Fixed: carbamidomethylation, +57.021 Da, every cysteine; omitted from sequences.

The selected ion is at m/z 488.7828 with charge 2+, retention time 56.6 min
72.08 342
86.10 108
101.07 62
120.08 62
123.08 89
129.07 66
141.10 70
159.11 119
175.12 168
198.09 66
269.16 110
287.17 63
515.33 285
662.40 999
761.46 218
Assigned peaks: 175.12 (y1), 515.33 (y4), 662.40 (y5), 761.46 (y6), 129.07 (b2), 198.09 (b3-H2O), 101.07 (a2), 72.08 (immonium V), 86.10 (immonium L/I), 120.08 (immonium F)
Best match: AGSVFNLLR - almost certain, 99%
Modified residues: none | Theoretical neutral mass: 975.5502 Da | Error: +0.9 ppm | Matched intensity: 84%

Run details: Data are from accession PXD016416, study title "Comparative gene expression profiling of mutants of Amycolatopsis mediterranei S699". Sample organism: Amycolatopsis mediterranei S699. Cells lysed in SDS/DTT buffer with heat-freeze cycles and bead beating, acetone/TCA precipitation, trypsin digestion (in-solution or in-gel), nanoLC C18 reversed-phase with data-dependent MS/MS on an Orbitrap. Recorded for this sample: material: cells. Proteins were subjected to digestion with trypsin. The peptides were measured on Q Exactive.